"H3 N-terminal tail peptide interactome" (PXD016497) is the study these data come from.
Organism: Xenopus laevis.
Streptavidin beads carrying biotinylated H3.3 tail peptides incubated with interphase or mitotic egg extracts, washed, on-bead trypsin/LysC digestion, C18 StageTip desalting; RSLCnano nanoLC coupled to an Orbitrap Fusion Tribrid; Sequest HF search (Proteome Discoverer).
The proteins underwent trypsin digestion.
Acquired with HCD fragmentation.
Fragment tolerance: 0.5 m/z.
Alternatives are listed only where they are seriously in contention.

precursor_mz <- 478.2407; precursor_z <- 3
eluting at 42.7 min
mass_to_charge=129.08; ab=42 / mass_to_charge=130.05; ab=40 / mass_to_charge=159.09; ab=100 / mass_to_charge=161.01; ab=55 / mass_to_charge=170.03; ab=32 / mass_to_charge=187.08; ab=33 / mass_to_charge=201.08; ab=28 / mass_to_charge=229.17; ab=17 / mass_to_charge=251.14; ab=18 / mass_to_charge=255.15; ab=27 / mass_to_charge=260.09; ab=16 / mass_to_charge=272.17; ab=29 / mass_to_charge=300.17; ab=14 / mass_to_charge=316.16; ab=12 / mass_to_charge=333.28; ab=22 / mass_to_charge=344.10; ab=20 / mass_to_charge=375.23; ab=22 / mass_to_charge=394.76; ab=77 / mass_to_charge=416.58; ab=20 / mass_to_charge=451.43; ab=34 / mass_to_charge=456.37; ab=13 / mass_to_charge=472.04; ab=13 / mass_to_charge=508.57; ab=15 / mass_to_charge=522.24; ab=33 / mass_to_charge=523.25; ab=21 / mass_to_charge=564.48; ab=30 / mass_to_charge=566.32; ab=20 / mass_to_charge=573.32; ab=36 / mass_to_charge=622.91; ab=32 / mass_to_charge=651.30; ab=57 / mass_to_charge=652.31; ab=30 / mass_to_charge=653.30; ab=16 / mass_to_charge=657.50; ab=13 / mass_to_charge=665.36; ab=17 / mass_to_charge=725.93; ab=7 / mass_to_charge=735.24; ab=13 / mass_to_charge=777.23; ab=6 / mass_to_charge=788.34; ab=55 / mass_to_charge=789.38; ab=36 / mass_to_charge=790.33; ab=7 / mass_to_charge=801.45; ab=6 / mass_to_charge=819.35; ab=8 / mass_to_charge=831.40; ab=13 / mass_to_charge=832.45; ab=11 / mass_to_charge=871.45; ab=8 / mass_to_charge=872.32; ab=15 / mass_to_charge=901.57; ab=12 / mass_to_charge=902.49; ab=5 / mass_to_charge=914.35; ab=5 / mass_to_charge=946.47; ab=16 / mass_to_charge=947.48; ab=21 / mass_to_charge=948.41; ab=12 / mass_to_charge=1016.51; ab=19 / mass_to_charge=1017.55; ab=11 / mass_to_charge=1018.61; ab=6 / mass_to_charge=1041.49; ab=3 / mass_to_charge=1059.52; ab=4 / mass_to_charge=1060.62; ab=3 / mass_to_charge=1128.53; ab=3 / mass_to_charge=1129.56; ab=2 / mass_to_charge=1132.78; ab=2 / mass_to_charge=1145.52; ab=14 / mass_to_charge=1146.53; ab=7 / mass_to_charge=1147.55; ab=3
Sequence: TSVEDIHEFSIR
Chance of being right: 99%
Molecular formula: C62H97N17O22
Calculated monoisotopic mass: 1431.6994 Da
Share of listed intensity explained: 46%
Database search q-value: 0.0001
Residues whose order the peaks leave open: T1-S2, V3-E4, S10-R12
Labelled peaks:
mass_to_charge=129.08; ab=42; ann=? / mass_to_charge=130.05; ab=40; ann=? / mass_to_charge=159.09; ab=100; ann=? / mass_to_charge=161.01; ab=55; ann=a2 / mass_to_charge=170.03; ab=32; ann=? / mass_to_charge=187.08; ab=33; ann=? / mass_to_charge=201.08; ab=28; ann=? / mass_to_charge=229.17; ab=17; ann=? / mass_to_charge=251.14; ab=18; ann=? / mass_to_charge=255.15; ab=27; ann=? / mass_to_charge=260.09; ab=16; ann=a3 / mass_to_charge=272.17; ab=29; ann=? / mass_to_charge=300.17; ab=14; ann=? / mass_to_charge=316.16; ab=12; ann=? / mass_to_charge=333.28; ab=22; ann=? / mass_to_charge=344.10; ab=20; ann=? / mass_to_charge=375.23; ab=22; ann=y3 / mass_to_charge=394.76; ab=77; ann=y6++ / mass_to_charge=416.58; ab=20; ann=? / mass_to_charge=451.43; ab=34; ann=y7++ / mass_to_charge=456.37; ab=13; ann=b8++ / mass_to_charge=472.04; ab=13; ann=? / mass_to_charge=508.57; ab=15; ann=y8++ / mass_to_charge=522.24; ab=33; ann=y4 / mass_to_charge=523.25; ab=21; ann=? / mass_to_charge=564.48; ab=30; ann=b10-H2O++ or y9-H2O++ / mass_to_charge=566.32; ab=20; ann=? / mass_to_charge=573.32; ab=36; ann=y9++ or b10++ / mass_to_charge=622.91; ab=32; ann=y10++ / mass_to_charge=651.30; ab=57; ann=y5 / mass_to_charge=652.31; ab=30; ann=y5 isotope / mass_to_charge=653.30; ab=16; ann=? / mass_to_charge=657.50; ab=13; ann=y11-H2O++ / mass_to_charge=665.36; ab=17; ann=? / mass_to_charge=725.93; ab=7; ann=? / mass_to_charge=735.24; ab=13; ann=? / mass_to_charge=777.23; ab=6; ann=? / mass_to_charge=788.34; ab=55; ann=y6 / mass_to_charge=789.38; ab=36; ann=y6 isotope / mass_to_charge=790.33; ab=7; ann=? / mass_to_charge=801.45; ab=6; ann=? / mass_to_charge=819.35; ab=8; ann=? / mass_to_charge=831.40; ab=13; ann=? / mass_to_charge=832.45; ab=11; ann=? / mass_to_charge=871.45; ab=8; ann=? / mass_to_charge=872.32; ab=15; ann=? / mass_to_charge=901.57; ab=12; ann=y7 / mass_to_charge=902.49; ab=5; ann=y7 isotope / mass_to_charge=914.35; ab=5; ann=? / mass_to_charge=946.47; ab=16; ann=? / mass_to_charge=947.48; ab=21; ann=? / mass_to_charge=948.41; ab=12; ann=? / mass_to_charge=1016.51; ab=19; ann=y8 / mass_to_charge=1017.55; ab=11; ann=y8 isotope / mass_to_charge=1018.61; ab=6; ann=? / mass_to_charge=1041.49; ab=3; ann=? / mass_to_charge=1059.52; ab=4; ann=? / mass_to_charge=1060.62; ab=3; ann=? / mass_to_charge=1128.53; ab=3; ann=y9-NH3 / mass_to_charge=1129.56; ab=2; ann=y9-NH3 isotope / mass_to_charge=1132.78; ab=2; ann=? / mass_to_charge=1145.52; ab=14; ann=y9 or b10 / mass_to_charge=1146.53; ab=7; ann=? / mass_to_charge=1147.55; ab=3; ann=?